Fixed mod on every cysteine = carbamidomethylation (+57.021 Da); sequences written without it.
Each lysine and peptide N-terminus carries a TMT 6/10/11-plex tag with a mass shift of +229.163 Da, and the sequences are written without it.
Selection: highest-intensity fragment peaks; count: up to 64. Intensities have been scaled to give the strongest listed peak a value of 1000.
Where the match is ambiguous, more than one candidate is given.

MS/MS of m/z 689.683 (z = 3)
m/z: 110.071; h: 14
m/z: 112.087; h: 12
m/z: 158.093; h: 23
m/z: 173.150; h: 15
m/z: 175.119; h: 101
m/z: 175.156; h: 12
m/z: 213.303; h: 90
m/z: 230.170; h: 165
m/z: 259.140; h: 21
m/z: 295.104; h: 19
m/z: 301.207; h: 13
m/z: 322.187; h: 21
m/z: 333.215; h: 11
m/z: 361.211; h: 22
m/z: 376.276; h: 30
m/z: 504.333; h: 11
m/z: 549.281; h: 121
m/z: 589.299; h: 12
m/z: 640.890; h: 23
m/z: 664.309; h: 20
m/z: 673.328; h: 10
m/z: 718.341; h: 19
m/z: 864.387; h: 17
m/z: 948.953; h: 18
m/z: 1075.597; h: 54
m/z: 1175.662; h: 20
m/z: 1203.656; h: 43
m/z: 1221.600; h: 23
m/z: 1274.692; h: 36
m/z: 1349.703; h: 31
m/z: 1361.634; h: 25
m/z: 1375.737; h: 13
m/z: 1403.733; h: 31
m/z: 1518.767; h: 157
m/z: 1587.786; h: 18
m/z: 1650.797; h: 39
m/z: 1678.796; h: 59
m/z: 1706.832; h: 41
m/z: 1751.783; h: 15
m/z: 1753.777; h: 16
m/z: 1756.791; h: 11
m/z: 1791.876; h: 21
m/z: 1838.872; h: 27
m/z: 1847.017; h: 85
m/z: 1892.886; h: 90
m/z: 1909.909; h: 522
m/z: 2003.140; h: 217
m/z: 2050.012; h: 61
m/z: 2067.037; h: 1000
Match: MNNEKQAEDCITR
Estimated probability: 99%
Modifications: only the fixed ones; Chemical formula: C78[13C]8H145N23[15N]2O29S2; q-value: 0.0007; Protein's organism: Homo sapiens; Measured neutral mass: 2066.027 Da; Residues whose order the peaks leave open: none
Annotation: 2067.037 parent, 230.170 intact tag, 1518.767 b9, 549.281 y4, 175.119 y1, 1678.796 b10, 1075.597 b5, 1203.656 b6, 1706.832 y12, 1650.797 a10, 1274.692 b7, 1349.703 y9, 1403.733 b8, 158.093 y1-17, 361.211 b1, 1791.876 b11, 259.140 y2-17, 1175.662 a6, 664.309 y5, 718.341 b4, 864.387 y7, 1375.737 a8, 112.087 imm(R-17), 589.299 b3, 333.215 a1

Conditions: Taxonomy: Homo sapiens. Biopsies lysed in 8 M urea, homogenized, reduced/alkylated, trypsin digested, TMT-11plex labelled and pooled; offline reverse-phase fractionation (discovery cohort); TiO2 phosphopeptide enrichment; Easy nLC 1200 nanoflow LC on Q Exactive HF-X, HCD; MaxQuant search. Recorded for this sample: material: esophageal biopsy; multiplexed: Barrett's esophagus, paired adjacent normal and non-Barrett's control biopsies. Digestion enzyme: trypsin. The instrument in this experiment was Q Exactive HF-X. The software merged each recognised isotope cluster into one peak at charge 1.